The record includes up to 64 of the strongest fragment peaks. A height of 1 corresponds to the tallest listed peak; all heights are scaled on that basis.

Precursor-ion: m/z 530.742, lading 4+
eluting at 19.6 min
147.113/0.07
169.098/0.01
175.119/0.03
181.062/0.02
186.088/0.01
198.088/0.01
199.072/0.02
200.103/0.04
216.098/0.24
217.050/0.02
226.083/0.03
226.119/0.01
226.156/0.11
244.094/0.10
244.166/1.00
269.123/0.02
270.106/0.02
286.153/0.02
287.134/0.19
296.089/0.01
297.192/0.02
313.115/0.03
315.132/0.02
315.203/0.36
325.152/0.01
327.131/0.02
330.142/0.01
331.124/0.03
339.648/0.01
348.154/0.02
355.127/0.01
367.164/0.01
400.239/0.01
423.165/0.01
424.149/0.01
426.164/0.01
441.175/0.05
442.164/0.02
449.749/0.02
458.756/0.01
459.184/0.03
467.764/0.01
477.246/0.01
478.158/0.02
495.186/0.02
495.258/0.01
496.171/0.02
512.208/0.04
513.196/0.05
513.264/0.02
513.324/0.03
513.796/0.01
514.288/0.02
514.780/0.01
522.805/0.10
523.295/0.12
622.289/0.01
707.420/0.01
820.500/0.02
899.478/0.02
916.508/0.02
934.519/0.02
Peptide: HEDANKAVEEM[Oxidation]NGKEMSGK (0.30) / HEDANKAVEEMNGKEM[Oxidation]SGK (0.30) / none of these (0.40)
Same sequence; the site is what is uncertain.
Precursor neutral mass: 2118.939 Da
Peak annotations (best match): 147.113 [y1], 339.648 [b6-NH3 2+], 348.154 [b6 2+]

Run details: Material from Mus musculus was analysed. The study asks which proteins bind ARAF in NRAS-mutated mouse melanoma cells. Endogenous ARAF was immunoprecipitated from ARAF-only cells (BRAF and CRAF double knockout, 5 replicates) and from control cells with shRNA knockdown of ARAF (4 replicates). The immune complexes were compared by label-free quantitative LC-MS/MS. The sample: strain: NRAS-mutated mouse melanoma cells; material: cultured melanoma cells; medium: HAM F-12 with 10% fetal bovine serum; extract: anti-ARAF immunoprecipitation, on-bead tryptic digest. Cleavage enzyme: trypsin. The instrument was Q Exactive HF-X, and the fragmentation method was HCD.